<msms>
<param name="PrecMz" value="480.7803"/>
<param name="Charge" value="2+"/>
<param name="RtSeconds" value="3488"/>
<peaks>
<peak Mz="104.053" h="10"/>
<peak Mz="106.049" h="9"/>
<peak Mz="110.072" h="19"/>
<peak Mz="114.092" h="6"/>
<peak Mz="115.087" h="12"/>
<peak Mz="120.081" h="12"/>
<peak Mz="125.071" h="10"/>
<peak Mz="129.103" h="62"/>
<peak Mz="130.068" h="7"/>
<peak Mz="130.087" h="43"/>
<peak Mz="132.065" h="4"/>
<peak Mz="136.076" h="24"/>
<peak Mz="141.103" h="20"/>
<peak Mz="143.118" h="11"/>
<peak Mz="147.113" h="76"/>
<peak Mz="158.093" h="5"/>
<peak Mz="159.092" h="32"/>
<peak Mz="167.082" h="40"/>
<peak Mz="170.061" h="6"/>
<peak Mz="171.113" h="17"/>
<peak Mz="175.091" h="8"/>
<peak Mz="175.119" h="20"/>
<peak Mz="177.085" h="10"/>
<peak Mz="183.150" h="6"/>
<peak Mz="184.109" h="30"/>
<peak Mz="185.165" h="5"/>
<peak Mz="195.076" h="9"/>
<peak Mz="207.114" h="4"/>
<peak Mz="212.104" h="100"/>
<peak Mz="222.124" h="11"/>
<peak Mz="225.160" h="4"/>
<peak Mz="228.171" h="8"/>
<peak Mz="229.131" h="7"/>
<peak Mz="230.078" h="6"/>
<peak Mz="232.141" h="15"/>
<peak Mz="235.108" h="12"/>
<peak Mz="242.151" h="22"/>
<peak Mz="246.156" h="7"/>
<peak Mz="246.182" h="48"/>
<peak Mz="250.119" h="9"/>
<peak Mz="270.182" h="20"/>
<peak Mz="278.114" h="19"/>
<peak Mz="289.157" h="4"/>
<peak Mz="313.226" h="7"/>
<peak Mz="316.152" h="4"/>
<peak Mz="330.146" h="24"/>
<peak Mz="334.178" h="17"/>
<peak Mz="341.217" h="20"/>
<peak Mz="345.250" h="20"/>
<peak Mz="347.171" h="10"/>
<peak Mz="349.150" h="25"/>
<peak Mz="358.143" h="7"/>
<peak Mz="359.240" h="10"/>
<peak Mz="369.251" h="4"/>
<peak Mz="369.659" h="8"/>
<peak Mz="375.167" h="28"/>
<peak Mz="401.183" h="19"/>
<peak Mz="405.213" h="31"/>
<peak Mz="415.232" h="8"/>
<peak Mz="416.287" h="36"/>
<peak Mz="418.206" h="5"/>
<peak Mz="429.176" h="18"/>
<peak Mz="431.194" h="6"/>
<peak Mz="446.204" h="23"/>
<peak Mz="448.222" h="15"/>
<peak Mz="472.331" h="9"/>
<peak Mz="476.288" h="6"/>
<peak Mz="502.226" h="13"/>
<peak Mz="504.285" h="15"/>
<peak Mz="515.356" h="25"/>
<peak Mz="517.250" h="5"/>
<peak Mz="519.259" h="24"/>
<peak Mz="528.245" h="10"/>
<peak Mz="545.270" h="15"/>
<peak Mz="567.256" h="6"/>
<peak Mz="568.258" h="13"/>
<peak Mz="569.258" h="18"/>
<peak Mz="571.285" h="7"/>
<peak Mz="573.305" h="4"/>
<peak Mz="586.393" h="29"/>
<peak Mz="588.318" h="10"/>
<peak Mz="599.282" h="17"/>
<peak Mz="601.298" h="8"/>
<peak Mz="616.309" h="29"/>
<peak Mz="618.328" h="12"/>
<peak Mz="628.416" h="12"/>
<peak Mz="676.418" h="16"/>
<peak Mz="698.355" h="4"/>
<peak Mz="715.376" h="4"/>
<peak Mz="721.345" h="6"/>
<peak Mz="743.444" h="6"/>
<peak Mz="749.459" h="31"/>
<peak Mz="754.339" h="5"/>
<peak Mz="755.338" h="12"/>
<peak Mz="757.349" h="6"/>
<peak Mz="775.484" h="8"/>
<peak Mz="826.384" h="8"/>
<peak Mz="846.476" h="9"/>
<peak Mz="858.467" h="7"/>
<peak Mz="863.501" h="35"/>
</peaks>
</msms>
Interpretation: PNYAVAVVK - 99%
Mods: none
Formula: C45H73N11O12
Monoisotopic mass: 959.5440 Da
Precursor error: +2.1 ppm
Matched intensity: 62%
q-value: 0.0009
Protein match: Transferrin (692564, O97158)
Protein positions: 453-461
Precursor neutral mass: 959.546 Da
Peptide ends: one end was not made by the enzyme
Residues the ladder does not order: none
What each peak is:
- y1-H2O, 129.103
- y1-NH3, 130.087
- imm(Y), 136.076
- int AV-CO, 143.118
- y1, 147.113
- int AV, 171.113
- a2, 184.109
- b2-NH3, 195.076
- int YA-CO, 207.114
- b2, 212.104
- y2-H2O, 228.171
- int YA, 235.108
- int AVA, 242.151
- y2, 246.182
- int NY-CO, 250.119
- int VAV, 270.182
- int NY, 278.114
- int YAV, 334.178
- int AVAV, 341.217
- y3, 345.250
- a3, 347.171
- int NYA, 349.150
- b3-NH3, 358.143
- int VAVV, 369.251
- b3, 375.167
- int YAVA, 405.213
- y4, 416.287
- a4, 418.206
- b4-NH3, 429.176
- b4, 446.204
- int NYAV, 448.222
- y5, 515.356
- b5-NH3, 528.245
- b5, 545.270
- y6, 586.393
- a6, 588.318
- b6-NH3, 599.282
- b6, 616.309
- b7-NH3, 698.355
- b7, 715.376
- y7, 749.459
- y8-NH3, 846.476
- y8, 863.501

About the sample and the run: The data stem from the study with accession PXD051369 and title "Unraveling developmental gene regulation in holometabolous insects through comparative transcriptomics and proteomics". Organism(s): Bombyx mori. Sample conditions: material: whole animal; time: pupa, day 3 post-pupation; stage: pupa. Enzymatic digestion was performed using trypsin. Peptides were fragmented with HCD and the spectra were recorded on Orbitrap Exploris 480.